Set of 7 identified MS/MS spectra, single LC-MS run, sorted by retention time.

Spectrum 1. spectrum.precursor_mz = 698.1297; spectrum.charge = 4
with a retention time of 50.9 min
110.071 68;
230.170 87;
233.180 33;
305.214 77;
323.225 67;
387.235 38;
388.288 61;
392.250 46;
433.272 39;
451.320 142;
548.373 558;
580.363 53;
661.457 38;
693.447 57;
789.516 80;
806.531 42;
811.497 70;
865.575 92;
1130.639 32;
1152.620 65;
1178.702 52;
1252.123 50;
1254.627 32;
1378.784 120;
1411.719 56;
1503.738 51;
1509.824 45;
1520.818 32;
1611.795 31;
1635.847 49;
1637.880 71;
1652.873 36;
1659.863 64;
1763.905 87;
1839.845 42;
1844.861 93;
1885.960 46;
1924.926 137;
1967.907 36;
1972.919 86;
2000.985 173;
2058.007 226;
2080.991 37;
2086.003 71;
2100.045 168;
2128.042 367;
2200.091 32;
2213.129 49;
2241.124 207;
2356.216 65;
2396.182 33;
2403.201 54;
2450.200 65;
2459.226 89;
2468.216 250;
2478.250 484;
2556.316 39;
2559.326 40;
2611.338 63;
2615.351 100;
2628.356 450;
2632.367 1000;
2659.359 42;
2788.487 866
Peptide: (+304.21)-QK(+304.21)PSEAEMQPEDGALPK(+304.21), carrying a sodium ion in place of a proton (+21.982 Da) at an undetermined site
Reliability: fairly high, 90%
Not ruled out: n/a
Source protein: A-kinase anchor protein 5 (Akap5, P24587); Position in protein: 96-112; Precursor neutral mass: 2788.490 Da
Ions assigned: 451.320 [y1], 548.373 [y2], 661.457 [y3], 789.516 [y5], 1152.620 [y8], 1411.719 [y10], 1611.795 [y12], 1924.926 [y15], 433.272 [b1], 865.575 [b2], 1178.702 [b5], 1378.784 [b7], 1509.824 [b8], 1637.880 [b9], 1885.960 [b11], 2000.985 [b12], 2058.007 [b13], 305.214 [cleaved tag]

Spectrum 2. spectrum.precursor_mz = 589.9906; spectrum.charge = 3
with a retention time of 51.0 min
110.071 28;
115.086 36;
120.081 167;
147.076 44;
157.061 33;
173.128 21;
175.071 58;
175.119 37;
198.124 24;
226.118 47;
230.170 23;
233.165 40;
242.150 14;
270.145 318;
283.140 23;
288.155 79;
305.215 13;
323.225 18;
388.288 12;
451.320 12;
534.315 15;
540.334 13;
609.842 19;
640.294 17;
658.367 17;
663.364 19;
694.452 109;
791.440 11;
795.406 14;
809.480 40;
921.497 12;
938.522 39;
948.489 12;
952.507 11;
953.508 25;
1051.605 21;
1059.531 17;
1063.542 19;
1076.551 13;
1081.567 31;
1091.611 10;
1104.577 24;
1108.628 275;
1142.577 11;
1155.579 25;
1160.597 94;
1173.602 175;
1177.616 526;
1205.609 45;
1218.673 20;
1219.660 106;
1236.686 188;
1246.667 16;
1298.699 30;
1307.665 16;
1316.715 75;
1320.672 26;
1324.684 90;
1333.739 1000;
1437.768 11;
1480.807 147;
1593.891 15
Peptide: SSLFPQGLEDSK(+304.21)R
Reliability: high, 99%
Not ruled out: n/a
Mods: a TMTpro tag on K12; Mass error: +0.7 ppm; Bond coverage: 10 of 12; Source protein: Glutamate receptor ionotropic, NMDA 2A (Grin2a, Q00959); Position in protein: 1341-1353; Precursor neutral mass: 1766.950 Da
Ions assigned: 175.119 [y1], 694.452 [y3], 809.480 [y4], 938.522 [y5], 1051.605 [y6], 1108.628 [y7], 1236.686 [y8], 1333.739 [y9], 1480.807 [y10], 1593.891 [y11], 175.071 [b2], 288.155 [b3], 921.497 [y5-NH3], 1091.611 [y7-NH3], 1218.673 [y8-H2O], 1219.660 [y8-NH3], 609.842 [y8-H2O^2], 1316.715 [y9-NH3], 658.367 [y9-H2O^2], 157.061 [b2-H2O], 270.145 [b3-H2O], 147.076 [a2], 198.124 [int. PQ-CO], 226.118 [int. PQ], 283.140 [int. PQG], 640.294 [int. PQGLED], 120.081 [immonium F], 305.215 [cleaved tag]

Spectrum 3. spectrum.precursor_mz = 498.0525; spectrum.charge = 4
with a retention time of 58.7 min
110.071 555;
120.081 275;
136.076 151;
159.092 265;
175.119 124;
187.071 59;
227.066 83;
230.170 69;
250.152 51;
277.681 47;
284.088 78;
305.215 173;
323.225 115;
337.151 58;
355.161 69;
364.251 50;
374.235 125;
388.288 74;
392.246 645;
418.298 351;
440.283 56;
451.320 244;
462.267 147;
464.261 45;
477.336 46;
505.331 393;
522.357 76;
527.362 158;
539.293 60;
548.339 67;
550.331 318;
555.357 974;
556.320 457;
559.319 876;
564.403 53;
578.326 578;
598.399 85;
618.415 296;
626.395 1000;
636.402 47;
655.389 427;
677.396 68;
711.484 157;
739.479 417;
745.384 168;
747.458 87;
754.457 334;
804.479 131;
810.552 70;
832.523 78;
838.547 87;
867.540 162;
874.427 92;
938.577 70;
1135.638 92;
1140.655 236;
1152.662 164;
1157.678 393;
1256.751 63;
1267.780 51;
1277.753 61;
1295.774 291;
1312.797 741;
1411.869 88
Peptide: (+304.21)-SWVQT(-18.01)LRPVNAK(+304.21)
Reliability: fairly high, 85%
Not ruled out: n/a
Mods: a TMTpro tag on the N-terminus, dehydration on T5 and a TMTpro tag on K12; Mass error: -0.4 ppm; Bond coverage: 7 of 11; Source protein: Tripeptidyl-peptidase 2 (Tpp2, Q64560); Position in protein: 792-803; Precursor neutral mass: 1988.181 Da
Ions assigned: 451.320 [y1], 522.357 [y2], 636.402 [y3], 832.523 [y5], 1312.797 [y9], 1411.869 [y10], 392.246 [b1], 578.326 [b2], 677.396 [b3], 1157.678 [b7], 505.331 [y2-NH3], 1295.774 [y9-NH3], 1140.655 [b7-NH3], 364.251 [a1], 550.331 [a2], 159.092 [immonium W], 305.215 [cleaved tag]

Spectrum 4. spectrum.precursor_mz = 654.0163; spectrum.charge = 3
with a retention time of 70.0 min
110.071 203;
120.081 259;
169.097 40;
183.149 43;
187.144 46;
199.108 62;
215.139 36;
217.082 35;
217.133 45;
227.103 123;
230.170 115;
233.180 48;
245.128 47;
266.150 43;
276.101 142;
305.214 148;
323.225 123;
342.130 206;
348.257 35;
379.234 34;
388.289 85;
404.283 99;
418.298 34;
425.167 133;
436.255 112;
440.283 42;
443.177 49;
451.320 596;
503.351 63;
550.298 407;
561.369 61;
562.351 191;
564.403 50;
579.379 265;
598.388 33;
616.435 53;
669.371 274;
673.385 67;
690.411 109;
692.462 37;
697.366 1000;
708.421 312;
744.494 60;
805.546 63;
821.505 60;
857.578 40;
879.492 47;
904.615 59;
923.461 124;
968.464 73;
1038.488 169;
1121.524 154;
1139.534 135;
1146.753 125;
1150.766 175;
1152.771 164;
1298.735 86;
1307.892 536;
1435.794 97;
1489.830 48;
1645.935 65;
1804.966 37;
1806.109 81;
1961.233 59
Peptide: (+304.21)-MNFPEDTLEQK(+304.21)
Reliability: high, 99%
Not ruled out: n/a
Mods: a TMTpro tag on the N-terminus and a TMTpro tag on K11; Mass error: +0.1 ppm; Bond coverage: 9 of 10; Precursor neutral mass: 1959.027 Da
Ions assigned: 451.320 [y1], 579.379 [y2], 708.421 [y3], 821.505 [y4], 436.255 [b1], 550.298 [b2], 697.366 [b3], 923.461 [b5], 1038.488 [b6], 1139.534 [b7], 561.369 [y2-H2O], 562.351 [y2-NH3], 690.411 [y3-H2O], 1121.524 [b7-H2O], 669.371 [a3], 187.144 [int. TL-CO], 199.108 [int. PE-CO], 215.139 [int. TL], 217.082 [int. DT], 217.133 [int. FP-CO], 227.103 [int. PE], 245.128 [int. FP], 342.130 [int. PED], 443.177 [int. PEDT], 120.081 [immonium F], 305.214 [cleaved tag]

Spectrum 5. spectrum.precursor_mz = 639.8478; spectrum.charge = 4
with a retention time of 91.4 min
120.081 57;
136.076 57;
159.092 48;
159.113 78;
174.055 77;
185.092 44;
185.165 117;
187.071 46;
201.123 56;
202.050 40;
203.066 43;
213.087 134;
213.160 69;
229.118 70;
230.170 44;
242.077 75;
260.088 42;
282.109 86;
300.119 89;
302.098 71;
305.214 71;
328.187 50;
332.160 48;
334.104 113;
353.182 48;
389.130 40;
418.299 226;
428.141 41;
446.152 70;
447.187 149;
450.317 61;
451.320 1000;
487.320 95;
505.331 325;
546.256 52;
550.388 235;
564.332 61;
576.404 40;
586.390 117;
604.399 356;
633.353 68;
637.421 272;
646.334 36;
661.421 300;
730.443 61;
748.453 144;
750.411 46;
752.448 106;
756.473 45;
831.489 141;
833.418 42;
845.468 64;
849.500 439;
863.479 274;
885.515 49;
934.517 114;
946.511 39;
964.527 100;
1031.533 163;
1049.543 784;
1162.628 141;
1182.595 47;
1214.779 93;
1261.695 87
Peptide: (+304.21)-ISVGSDADLVIW(+31.99)DPDSVK(+304.21)
Reliability: fairly high, 90%
Not ruled out: n/a
Mods: a TMTpro tag on the N-terminus, dioxidation on W12 and a TMTpro tag on K18; Mass error: +0.2 ppm; Bond coverage: 17 of 17; Source protein: Dihydropyrimidinase-related protein 2 (Dpysl2, P47942); Position in protein: 401-418; Precursor neutral mass: 2555.362 Da
Ions assigned: 451.320 [y1], 550.388 [y2], 637.421 [y3], 752.448 [y4], 849.500 [y5], 964.527 [y6], 1182.595 [y7], 418.299 [b1], 505.331 [b2], 604.399 [b3], 661.421 [b4], 748.453 [b5], 863.479 [b6], 934.517 [b7], 1049.543 [b8], 1162.628 [b9], 1261.695 [b10], 831.489 [y5-H2O], 946.511 [y6-H2O], 487.320 [b2-H2O], 586.390 [b3-H2O], 730.443 [b5-H2O], 845.468 [b6-H2O], 1031.533 [b8-H2O], 576.404 [a3], 185.092 [int. DP-CO], 185.165 [int. LV-CO], 187.071 [int. DA], 201.123 [int. DL-CO], 203.066 [int. SD], 213.087 [int. DP], 213.160 [int. LV], 229.118 [int. DL], 242.077 [int. GSD-H2O], 260.088 [int. GSD], 282.109 [int. PDS-H2O], 300.119 [int. PDS], 302.098 [int. DAD], 328.187 [int. DLV], 332.160 [int. IW(+31.99)], 334.104 [int. W(+31.99)D], 389.130 [int. SDAD], 447.187 [int. IW(+31.99)D], 546.256 [int. VIW(+31.99)D], 159.092 [immonium W], 305.214 [cleaved tag]

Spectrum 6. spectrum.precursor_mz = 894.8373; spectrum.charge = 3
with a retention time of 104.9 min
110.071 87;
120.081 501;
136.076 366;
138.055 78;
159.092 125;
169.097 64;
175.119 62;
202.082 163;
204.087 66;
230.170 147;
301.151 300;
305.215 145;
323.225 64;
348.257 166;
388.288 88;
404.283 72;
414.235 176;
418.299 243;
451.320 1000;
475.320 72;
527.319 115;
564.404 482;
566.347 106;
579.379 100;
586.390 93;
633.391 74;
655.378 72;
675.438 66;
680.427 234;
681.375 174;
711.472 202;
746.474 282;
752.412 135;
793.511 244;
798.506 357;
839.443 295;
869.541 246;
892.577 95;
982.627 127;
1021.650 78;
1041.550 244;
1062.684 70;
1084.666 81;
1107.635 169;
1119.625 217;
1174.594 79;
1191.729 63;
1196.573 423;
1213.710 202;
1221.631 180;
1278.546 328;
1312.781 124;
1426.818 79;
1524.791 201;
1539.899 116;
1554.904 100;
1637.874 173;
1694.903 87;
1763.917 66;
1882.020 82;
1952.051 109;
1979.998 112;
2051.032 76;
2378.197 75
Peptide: SNVLLQGASQASSLGTSVLASFLK(+304.21)
Reliability: fairly high, 90%
Not ruled out: n/a
Mods: a TMTpro tag on K24; Mass error: -0.9 ppm; Bond coverage: 11 of 23; Source protein: Uncharacterized protein RGD1310509_predicted (Ccp110, A6I8I5); Position in protein: 300-323; Precursor neutral mass: 2681.490 Da
Ions assigned: 451.320 [y1], 564.404 [y2], 711.472 [y3], 798.506 [y4], 869.541 [y5], 982.627 [y6], 202.082 [b2], 301.151 [b3], 414.235 [b4], 527.319 [b5], 655.378 [b6], 120.081 [immonium F], 305.215 [cleaved tag]

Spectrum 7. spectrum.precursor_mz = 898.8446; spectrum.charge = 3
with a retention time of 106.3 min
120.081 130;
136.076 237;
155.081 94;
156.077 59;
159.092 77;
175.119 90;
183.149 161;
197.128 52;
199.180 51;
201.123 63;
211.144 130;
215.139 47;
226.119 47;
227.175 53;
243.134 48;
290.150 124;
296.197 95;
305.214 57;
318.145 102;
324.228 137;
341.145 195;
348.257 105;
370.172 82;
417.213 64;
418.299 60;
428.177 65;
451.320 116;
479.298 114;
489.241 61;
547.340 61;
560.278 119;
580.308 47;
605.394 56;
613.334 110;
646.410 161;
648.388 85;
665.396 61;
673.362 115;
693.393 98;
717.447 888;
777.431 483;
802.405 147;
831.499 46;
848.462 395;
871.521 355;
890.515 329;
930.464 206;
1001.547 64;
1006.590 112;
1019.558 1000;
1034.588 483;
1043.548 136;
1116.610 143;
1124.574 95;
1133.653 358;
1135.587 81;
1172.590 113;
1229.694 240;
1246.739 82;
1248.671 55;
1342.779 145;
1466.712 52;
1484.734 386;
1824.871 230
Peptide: (+304.21)-IEVAPGYVITVLTWPGTNPLLH
Reliability: high, 99%
Not ruled out: n/a
Mods: a TMTpro tag on the N-terminus; Mass error: +0.1 ppm; Bond coverage: 13 of 21; Precursor neutral mass: 2693.512 Da
Ions assigned: 156.077 [y1], 479.298 [y4], 848.462 [y8], 1135.587 [y10], 1248.671 [y11], 418.299 [b1], 547.340 [b2], 646.410 [b3], 717.447 [b4], 871.521 [b6], 1034.588 [b7], 1133.653 [b8], 1246.739 [b9], 1006.590 [a7], 226.119 [int. APG], 318.145 [int. PGY], 324.228 [int. PLL], 370.172 [int. PGTN], 417.213 [int. PGYV], 580.308 [int. PGTNPL], 136.076 [immonium Y], 159.092 [immonium W], 305.214 [cleaved tag]

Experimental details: The biological material was derived from Rattus norvegicus. Sample conditions: material: hippocampus; time: young adult (8 weeks old at start); tmt mix: ethanol gavage and water gavage rats; fraction: 22. The peptides come from proteins digested with trypsin. Measured on Q Exactive HF.